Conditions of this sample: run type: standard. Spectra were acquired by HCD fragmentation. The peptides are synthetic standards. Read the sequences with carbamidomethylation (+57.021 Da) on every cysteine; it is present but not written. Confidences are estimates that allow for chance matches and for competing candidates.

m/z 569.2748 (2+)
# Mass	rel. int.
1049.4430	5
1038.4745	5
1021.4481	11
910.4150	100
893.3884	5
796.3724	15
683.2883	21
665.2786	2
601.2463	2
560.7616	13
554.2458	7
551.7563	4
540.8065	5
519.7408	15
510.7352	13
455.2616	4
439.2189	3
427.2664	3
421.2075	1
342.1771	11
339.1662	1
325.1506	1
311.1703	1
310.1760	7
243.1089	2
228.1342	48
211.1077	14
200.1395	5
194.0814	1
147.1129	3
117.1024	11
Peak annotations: 147.1129 [y1 +K], 310.1760 [y2 +Y], 439.2189 [y3 +E], 554.2458 [y4 +D], 683.2883 [y5 +E], 796.3724 [y6 +I], 910.4150 [y7 +N], 1038.4745 [y8 +Q], 519.7408 [y8++], 228.1342 [b2 +VQ], 342.1771 [b3 +N], 455.2616 [b4 +I], 421.2075 [y3-H2O], 665.2786 [y5-H2O], 893.3884 [y7-NH3], 1021.4481 [y8-NH3], 510.7352 [y8-H2O++], 211.1077 [b2-NH3], 325.1506 [b3-NH3], 200.1395 [a2], 427.2664 [a4], 560.7616 [parent-NH3++], 243.1089 [QN internal]
Match: VQNIEDEYK
How sure: near certain
Modifications: none
Molecular formula: C49H76N12O19
Calculated monoisotopic mass: 1136.5350 Da
Error: +0.1 ppm
Intensity explained: 91%
Bonds covered: 8 of 8